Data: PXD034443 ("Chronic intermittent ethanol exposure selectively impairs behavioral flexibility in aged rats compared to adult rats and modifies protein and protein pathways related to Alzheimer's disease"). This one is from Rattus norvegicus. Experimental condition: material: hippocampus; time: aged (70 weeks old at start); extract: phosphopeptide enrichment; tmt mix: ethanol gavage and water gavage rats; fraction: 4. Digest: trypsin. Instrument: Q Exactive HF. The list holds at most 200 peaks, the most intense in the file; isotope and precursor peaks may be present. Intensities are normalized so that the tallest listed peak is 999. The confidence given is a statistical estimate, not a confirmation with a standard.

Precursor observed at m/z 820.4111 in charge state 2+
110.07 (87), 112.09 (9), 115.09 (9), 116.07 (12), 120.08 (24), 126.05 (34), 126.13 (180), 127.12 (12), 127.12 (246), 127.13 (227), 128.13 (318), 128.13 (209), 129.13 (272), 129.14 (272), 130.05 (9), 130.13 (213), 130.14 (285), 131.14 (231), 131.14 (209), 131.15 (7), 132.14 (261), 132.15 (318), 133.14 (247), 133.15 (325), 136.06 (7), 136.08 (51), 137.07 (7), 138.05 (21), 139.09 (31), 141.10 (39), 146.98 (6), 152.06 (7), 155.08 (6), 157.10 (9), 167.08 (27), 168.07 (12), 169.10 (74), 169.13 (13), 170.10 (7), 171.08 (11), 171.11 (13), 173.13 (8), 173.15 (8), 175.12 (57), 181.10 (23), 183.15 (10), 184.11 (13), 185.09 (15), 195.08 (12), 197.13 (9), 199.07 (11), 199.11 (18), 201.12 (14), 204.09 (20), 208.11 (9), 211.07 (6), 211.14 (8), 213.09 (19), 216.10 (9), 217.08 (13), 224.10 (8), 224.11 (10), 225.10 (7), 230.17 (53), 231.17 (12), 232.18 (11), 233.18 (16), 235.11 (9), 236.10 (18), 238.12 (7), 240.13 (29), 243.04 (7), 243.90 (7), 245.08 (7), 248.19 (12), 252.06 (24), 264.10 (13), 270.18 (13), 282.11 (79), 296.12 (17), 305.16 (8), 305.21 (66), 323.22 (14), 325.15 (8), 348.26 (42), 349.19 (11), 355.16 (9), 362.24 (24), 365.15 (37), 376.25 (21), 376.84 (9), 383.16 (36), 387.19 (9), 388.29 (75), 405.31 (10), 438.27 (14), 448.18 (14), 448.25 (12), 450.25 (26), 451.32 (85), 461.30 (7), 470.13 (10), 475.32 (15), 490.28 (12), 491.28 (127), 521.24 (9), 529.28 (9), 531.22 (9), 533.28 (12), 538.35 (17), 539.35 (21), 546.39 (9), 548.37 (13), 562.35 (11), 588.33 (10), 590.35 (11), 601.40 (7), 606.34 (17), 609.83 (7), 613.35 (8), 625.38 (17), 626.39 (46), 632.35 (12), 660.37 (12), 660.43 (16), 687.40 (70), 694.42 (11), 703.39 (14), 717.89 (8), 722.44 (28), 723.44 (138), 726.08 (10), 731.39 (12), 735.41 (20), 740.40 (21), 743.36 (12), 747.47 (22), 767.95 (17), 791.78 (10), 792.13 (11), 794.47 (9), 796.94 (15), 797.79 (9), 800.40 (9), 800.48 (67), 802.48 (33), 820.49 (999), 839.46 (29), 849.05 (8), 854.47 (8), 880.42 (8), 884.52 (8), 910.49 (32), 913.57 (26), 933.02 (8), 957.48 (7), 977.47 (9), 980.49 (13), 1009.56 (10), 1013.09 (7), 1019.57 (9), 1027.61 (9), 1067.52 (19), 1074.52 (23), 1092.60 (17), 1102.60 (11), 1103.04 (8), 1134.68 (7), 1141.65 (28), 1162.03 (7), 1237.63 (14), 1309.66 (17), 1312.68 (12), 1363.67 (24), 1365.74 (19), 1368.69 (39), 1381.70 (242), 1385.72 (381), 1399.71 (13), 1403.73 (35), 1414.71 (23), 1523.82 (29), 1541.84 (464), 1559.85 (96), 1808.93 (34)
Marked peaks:
| m/z | ion |
|---|---|
| 175.12 | y1 +R |
| 450.25 | y3 +FQ |
| 362.24 | b1 +(tmtpro)-G |
| 475.32 | b2 +L |
| 562.35 | b3 +S |
| 839.46 | b5 +NY |
| 910.49 | b6 +A |
| 1009.56 | b7 +V |
| 533.28 | y4-H3PO4 |
| 632.35 | y5-H3PO4 |
| 703.39 | y6-H3PO4 |
| 980.49 | y8-H3PO4 |
| 531.22 | y8-NH3^2 |
| 1067.52 | y9-H3PO4 |
| 1092.60 | b8-H3PO4 |
| 112.09 | Imm-R-NH3 |
| 120.08 | Imm-F |
| 136.08 | Imm-Y |
| 305.21 | intact tag |
| 126.13 | tag reporter |
| 127.12 | tag reporter |
| 127.12 | tag reporter |
| 127.13 | tag reporter |
| 128.13 | tag reporter |
| 128.13 | tag reporter |
| 129.13 | tag reporter |
| 129.14 | tag reporter |
| 130.13 | tag reporter |
| 130.14 | tag reporter |
| 131.14 | tag reporter |
| 131.14 | tag reporter |
| 131.15 | tag reporter |
| 132.14 | tag reporter |
| 132.15 | tag reporter |
| 133.14 | tag reporter |
| 133.15 | tag reporter |
ID: (tmtpro)-GLSNYAVT(ph)FQR - 0.90
Molecular formula: C64[13C]7H112N17[15N]2O23P; Theoretical neutral mass: 1638.8092 Da; Precursor error: -0.9 ppm; Share of listed intensity explained: 46%; Bond coverage: 8 of 10; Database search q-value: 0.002; Protein: Roundabout guidance receptor 2 (Robo2, A0ABK0LCL0); Residues: 889-899; Species: Rattus norvegicus